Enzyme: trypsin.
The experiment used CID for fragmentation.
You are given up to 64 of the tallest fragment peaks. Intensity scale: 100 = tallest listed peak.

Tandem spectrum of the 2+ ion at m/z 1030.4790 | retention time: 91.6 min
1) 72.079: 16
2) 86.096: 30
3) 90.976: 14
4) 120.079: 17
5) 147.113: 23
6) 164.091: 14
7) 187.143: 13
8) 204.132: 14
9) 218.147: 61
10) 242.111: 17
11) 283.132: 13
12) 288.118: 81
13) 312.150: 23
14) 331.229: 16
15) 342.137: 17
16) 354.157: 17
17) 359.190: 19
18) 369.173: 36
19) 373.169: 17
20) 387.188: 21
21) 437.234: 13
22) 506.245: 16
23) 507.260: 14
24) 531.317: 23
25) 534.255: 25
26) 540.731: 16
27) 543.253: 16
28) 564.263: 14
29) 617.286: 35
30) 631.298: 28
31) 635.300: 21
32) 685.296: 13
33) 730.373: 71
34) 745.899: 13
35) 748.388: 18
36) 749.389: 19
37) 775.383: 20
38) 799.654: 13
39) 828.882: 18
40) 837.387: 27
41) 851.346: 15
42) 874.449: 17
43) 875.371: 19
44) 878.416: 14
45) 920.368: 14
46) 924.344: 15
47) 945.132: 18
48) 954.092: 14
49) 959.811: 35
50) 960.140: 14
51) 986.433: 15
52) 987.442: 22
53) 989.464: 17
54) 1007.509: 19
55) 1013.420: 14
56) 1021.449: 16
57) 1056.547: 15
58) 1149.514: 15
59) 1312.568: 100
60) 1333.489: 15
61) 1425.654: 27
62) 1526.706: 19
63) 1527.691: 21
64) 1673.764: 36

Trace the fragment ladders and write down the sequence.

At charge 2+, a precursor m/z of 1030.4790 gives a neutral mass of 2058.943 Da.

The y series is read from the C-terminus and starts from water plus a proton (19.018):
y1 147.113: +128.095 = K
y2 218.147: +71.034 = A
y3 331.229: +113.082 = L/I
y5 531.317: +200.088 = a gap consistent with A + E
y7 775.383: +244.066 = a gap consistent with D + E
y8 874.449: +99.066 = V
y9 989.464: +115.015 = D
y10 1149.514: +160.050 = C(+57.02)
y11 1312.568: +163.054 = Y
y12 1425.654: +113.086 = L/I
y13 1526.706: +101.052 = T
y14 1673.764: +147.058 = F
Subtracting the last y ion from MH+: 386.19 = a gap that this step does not resolve

b ladder from the N-terminus, baseline proton = 1.007:
b ion 288.118: +287.111 = a gap consistent with T + W
b ion 387.188: +99.070 = V
b ion 534.255: +147.067 = F
b ion 635.300: +101.045 = T
b ion 748.388: +113.088 = L/I

Combined: [287.111]VFTLYC(+57.02)DV[244.066][200.088]LAK. These steps give only the mass of each gap. L stands for leucine or isoleucine, which have the same mass.

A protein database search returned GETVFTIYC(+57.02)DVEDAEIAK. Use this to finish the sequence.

- GET: calculated 287.112, observed 287.111
- ED: calculated 244.070, observed 244.066
- AE: calculated 200.080, observed 200.088
Calculated mass 2058.946 Da; observed 2058.943 Da.

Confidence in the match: 99%
Ion assignments:
- immonium V, 72.079
- immonium L/I, 86.096
- immonium F, 120.079
- y1+, 147.113
- y2+, 218.147
- b3+, 288.118
- y3+, 331.229
- a4+, 359.190
- b4-H2O+, 369.173
- b4+, 387.188
- y5+, 531.317
- b5+, 534.255
- b6-H2O+, 617.286
- b6+, 635.300
- b7-H2O+, 730.373
- b7+, 748.388
- y7+, 775.383
- y14-NH3++, 828.882
- y14++, 837.387
- y8+, 874.449
- y15-NH3++, 878.416
- y9+, 989.464
- y10+, 1149.514
- y11+, 1312.568
- y12+, 1425.654
- y13+, 1526.706
- y14+, 1673.764